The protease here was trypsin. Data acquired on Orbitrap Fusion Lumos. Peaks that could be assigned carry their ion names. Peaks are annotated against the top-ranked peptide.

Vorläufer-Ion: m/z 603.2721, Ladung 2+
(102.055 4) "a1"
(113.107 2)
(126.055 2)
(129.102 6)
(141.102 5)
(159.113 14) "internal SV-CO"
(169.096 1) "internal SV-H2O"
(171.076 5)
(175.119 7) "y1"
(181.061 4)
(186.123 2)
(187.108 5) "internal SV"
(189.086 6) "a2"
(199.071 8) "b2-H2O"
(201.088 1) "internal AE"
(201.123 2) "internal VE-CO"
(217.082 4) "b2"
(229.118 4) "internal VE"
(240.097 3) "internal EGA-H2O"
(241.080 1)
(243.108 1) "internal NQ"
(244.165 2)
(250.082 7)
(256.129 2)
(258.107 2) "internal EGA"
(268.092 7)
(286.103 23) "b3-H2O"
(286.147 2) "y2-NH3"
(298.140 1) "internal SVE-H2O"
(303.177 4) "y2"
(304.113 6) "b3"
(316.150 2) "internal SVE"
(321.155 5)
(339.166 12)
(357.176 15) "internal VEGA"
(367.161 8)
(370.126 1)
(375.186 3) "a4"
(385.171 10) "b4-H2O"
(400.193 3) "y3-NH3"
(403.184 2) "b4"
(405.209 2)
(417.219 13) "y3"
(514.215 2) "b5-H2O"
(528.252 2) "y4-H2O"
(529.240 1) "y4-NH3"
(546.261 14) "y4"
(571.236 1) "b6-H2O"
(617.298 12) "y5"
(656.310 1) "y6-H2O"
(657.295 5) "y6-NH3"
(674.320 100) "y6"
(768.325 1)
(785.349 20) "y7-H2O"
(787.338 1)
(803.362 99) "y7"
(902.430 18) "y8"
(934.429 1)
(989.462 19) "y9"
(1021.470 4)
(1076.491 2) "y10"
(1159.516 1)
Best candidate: ESSVEGAENQR
How sure: 99%
Formula: C46H76N16O22
Precursor error: -2.0 ppm
Share of listed intensity explained: 84%
Bond coverage: 10 of 10
Observed mass: 1204.530 Da